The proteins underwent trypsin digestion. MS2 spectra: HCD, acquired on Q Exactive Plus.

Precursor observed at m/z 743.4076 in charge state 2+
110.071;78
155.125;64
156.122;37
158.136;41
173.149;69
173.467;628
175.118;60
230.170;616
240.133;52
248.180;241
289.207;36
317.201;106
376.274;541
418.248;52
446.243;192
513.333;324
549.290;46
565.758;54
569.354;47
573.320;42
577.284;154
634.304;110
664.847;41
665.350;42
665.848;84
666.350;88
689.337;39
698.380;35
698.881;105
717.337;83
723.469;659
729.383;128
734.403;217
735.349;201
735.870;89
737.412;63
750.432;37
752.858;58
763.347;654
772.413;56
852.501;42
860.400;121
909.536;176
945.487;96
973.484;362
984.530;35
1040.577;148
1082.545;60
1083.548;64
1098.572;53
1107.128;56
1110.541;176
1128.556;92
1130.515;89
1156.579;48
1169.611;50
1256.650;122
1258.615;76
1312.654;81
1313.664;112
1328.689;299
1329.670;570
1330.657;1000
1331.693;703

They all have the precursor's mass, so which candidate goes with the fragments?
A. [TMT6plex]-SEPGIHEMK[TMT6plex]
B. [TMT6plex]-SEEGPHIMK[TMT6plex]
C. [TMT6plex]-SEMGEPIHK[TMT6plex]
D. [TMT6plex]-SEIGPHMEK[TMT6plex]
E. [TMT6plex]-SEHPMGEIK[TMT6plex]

C = [TMT6plex]-SEMGEPIHK[TMT6plex].

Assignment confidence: 99%
Labelled peaks: 723.469 -> y4; 763.347 -> b5; 230.170 -> whole tag; 376.274 -> y1; 973.484 -> b7; 513.333 -> y2; 734.403 -> p-H2O^2+; 735.349 -> a5; 446.243 -> b2; 909.536 -> y6; 1110.541 -> b8; 577.284 -> b3; 1040.577 -> y7; 860.400 -> b6; 634.304 -> b4; 317.201 -> b1; 945.487 -> a7; 110.071 -> imm H; 1083.548 -> a8 M+1; 1082.545 -> a8; 418.248 -> a2; 1169.611 -> y8; 549.290 -> a3; 289.207 -> a1